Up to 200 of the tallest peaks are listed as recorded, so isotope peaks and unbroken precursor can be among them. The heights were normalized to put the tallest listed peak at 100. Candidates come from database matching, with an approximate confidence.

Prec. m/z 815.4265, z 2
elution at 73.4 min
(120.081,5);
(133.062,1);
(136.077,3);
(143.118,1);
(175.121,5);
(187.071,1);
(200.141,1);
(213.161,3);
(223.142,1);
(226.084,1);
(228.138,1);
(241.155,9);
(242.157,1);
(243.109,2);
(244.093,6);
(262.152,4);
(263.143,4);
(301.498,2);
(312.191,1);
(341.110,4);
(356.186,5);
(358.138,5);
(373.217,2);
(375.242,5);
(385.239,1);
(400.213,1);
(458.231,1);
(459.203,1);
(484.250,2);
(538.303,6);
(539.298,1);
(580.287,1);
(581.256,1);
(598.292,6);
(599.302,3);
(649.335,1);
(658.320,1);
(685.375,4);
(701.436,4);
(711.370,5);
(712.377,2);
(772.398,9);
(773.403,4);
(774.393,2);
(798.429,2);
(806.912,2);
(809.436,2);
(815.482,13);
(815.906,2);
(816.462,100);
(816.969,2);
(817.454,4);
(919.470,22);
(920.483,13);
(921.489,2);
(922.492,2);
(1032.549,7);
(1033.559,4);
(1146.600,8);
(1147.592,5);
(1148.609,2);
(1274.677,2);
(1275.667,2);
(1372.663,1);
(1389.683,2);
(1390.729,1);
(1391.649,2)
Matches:
1. (+27.99)-LVDQNIFSFYLSR - more likely than not
Measured neutral mass: 1628.838 Da
Fragment matches:
immonium F 120.081
immonium Y 136.077
y1 175.121
internal NI-CO 200.141
a2 213.161
b2-H2O 223.142
internal NI 228.138
b2 241.155
b2 M+1 242.157
internal QN 243.109
internal DQ 244.093
y2 262.152
b3 356.186
internal DQN 358.138
y3 375.242
b4 484.250
y4 538.303
b5-H2O 580.287
b5-NH3 581.256
b5 598.292
y5 685.375
b6 711.370
b6 M+1 712.377
y6 772.398
y6 M+1 773.403
prec-NH3(2+) 806.912
y7 919.470
y8 1032.549
y8 M+1 1033.559
y9 1146.600
y10 1274.677
y11-NH3 1372.663
y11 1389.683

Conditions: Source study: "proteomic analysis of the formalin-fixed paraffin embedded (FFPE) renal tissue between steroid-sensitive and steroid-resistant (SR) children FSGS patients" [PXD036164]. The sample was taken from Homo sapiens. The sample: material: kidney biopsy, formalin-fixed paraffin-embedded; clinical group: focal segmental glomerulosclerosis (children). The protein sample was treated with trypsin for digestion. Peptides were fragmented with HCD and the spectra were recorded on Q Exactive HF.